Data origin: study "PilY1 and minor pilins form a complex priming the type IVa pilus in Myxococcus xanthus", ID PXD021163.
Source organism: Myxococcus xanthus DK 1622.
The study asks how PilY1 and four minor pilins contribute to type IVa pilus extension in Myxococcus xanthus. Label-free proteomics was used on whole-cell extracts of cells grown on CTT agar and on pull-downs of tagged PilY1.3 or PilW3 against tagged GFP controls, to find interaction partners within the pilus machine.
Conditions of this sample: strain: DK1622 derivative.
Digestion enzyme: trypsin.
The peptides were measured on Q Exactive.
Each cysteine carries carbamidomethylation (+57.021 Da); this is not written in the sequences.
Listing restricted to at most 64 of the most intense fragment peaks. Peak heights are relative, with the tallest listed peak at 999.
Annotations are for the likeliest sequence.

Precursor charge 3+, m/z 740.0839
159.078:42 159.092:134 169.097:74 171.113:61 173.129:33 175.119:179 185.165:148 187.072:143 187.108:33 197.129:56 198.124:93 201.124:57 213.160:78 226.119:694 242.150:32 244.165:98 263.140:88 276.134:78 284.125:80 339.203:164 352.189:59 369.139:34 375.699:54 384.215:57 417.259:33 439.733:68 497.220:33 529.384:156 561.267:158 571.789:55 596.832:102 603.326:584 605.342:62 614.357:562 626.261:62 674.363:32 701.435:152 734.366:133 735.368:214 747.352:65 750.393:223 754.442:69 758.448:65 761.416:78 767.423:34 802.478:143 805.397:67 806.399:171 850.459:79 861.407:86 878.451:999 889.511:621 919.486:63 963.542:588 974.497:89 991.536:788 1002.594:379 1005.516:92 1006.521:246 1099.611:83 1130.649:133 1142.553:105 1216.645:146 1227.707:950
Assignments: 159.078 -> int(TG), 173.129 -> int(IS-CO), 187.072 -> int(AD), 198.124 -> int(PQ-CO), 201.124 -> int(IS), 226.119 -> int(PQ), 242.150 -> int(QI), 276.134 -> int(FQ), 339.203 -> int(QIP), 375.699 -> b6++, 417.259 -> b3, 439.733 -> b7++, 529.384 -> y4, 603.326 -> b5, 614.357 -> y11++, 701.435 -> y6, 750.393 -> b6, 802.478 -> y7, 850.459 -> a7, 878.451 -> b7, 889.511 -> y8, 963.542 -> a8, 991.536 -> b8, 1002.594 -> y9, 1130.649 -> y10, 1216.645 -> b10, 1227.707 -> y11
Assignment: RLFADFQIPQISTGDILRK [99%]
Modified residues: none | Molecular formula: C101H164N28O28 | Explained intensity: 71% | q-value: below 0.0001 | Protein's organism: Myxococcus xanthus | Observed mass: 2217.230 Da | Order not fixed by the main ion series: R1-F3, A4-D5, G14-D15, I16-K19